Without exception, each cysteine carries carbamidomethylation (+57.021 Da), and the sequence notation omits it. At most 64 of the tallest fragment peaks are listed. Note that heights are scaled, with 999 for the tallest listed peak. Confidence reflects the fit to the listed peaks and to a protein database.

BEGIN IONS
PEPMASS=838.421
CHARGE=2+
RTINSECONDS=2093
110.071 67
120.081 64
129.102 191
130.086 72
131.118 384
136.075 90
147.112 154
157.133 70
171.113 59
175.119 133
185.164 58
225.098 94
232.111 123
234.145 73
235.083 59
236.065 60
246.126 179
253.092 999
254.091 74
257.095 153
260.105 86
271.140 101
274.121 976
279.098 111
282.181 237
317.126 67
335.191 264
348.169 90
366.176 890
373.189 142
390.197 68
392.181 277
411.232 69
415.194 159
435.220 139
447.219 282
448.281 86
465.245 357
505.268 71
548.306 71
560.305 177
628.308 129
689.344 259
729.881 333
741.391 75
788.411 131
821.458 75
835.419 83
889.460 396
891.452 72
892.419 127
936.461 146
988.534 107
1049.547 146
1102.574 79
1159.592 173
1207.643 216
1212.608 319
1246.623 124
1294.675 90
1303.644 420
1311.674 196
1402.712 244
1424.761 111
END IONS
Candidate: LCVGSGNVTVELGGGEK
Confidence: 0.99
Chemical formula: C69H118N20O26S
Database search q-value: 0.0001
Order not fixed by the main ion series: L1-C2, G14-E16
Fragment annotation: {"129.102": "y1-H2O", "130.086": "y1-NH3", "147.112": "y1", "246.126": "a2", "271.140": "int(GNV)", "274.121": "b2", "317.126": "int(CVG)", "373.189": "b3", "390.197": "y4", "447.219": "y5", "560.305": "y6", "689.344": "y7", "788.411": "y8", "889.460": "y9", "988.534": "y10", "1102.574": "y11", "1159.592": "y12", "1246.623": "y13", "1303.644": "y14", "1402.712": "y15"}

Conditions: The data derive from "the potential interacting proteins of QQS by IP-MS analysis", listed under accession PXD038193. The sample was prepared from Arabidopsis thaliana. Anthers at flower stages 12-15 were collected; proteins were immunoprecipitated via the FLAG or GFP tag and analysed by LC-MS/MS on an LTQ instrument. Recorded for this sample: material: anthers; time: flower stage 12-15; genotype: QQS overexpression (35S:QQS-Flag); extract: anti-FLAG immunoprecipitation. The proteins had been digested by trypsin. Mass spectrometer: LTQ. Fragmentation method: HCD.